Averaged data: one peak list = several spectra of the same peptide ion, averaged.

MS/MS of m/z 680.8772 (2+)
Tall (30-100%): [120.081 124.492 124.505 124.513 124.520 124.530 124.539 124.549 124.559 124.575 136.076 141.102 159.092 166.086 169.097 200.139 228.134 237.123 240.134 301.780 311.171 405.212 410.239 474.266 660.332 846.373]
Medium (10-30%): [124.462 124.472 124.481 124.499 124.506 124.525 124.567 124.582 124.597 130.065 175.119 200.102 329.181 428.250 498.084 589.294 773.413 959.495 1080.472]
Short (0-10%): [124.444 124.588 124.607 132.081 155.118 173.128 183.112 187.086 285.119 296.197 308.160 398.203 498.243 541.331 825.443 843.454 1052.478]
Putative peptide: NITVITNSLPAAF, probability 99%
Modifications: none; Formula: C62H101N15O19; Monoisotopic mass: 1359.7398 Da; Matched intensity: 31%; Bond coverage: 9 of 12
Peaks accounted for: 120.081 immonium F | 166.086 y1 | 200.139 a2 | 228.134 b2 | 237.123 y2 | 240.134 int. PAA | 308.160 y3 | 311.171 b3-H2O | 329.181 b3 | 405.212 y4 | 410.239 b4-H2O | 428.250 b4 | 541.331 b5 | 825.443 b8-H2O | 843.454 b8

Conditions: Sample origin: Escherichia coli. Precursors were fragmented using HCD.